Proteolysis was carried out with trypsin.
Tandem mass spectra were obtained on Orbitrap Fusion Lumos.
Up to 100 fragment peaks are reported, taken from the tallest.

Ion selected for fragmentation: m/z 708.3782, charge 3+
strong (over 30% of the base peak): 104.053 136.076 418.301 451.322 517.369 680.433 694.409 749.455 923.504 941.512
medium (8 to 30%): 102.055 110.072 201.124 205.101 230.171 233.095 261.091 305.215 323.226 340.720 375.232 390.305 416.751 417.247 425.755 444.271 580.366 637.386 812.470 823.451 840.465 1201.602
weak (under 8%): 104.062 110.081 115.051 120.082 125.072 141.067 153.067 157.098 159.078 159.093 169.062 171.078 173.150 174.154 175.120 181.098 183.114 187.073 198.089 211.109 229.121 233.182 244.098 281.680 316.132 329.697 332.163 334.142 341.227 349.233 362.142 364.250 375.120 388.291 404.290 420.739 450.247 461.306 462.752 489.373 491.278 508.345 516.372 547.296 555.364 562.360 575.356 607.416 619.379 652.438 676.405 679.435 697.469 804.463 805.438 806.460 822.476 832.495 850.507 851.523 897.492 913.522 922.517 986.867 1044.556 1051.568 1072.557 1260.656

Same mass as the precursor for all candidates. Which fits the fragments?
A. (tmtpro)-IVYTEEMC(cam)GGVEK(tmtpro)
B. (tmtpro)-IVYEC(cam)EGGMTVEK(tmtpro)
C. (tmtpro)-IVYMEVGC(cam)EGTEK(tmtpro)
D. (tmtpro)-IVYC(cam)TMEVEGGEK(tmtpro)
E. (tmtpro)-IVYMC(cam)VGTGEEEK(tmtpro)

Candidate D: (tmtpro)-IVYC(cam)TMEVEGGEK(tmtpro).

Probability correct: 99%
Peak annotations: 517.369 = b2, 680.433 = b3, 694.409 = y4, 136.076 = imm. Y, 451.322 = y1, 418.301 = b1, 104.053 = imm. M, 941.512 = b5, 923.504 = b5-H2O, 840.465 = b4, 823.451 = y5, 637.386 = y3, 305.215 = whole tag, 102.055 = imm. E, 580.366 = y2, 233.095 = internal TM, 390.305 = a1, 261.091 = internal ME, 201.124 = internal EV-CO, 1201.602 = b7, 205.101 = internal TM-CO, 812.470 = a4, 187.073 = internal EG, 229.121 = internal EV, 922.517 = y6, 805.438 = y5-H2O, 1072.557 = b6, 169.062 = internal EG-H2O, 652.438 = a3, 1051.568 = y7, 362.142 = internal TME, 562.360 = y2-H2O, 281.680 = y2-H2O++, 211.109 = internal EV-H2O, 1044.556 = a6, 676.405 = y4-H2O, 489.373 = a2, 913.522 = a5, 159.078 = internal EG-CO, 115.051 = internal GG, 619.379 = y3-H2O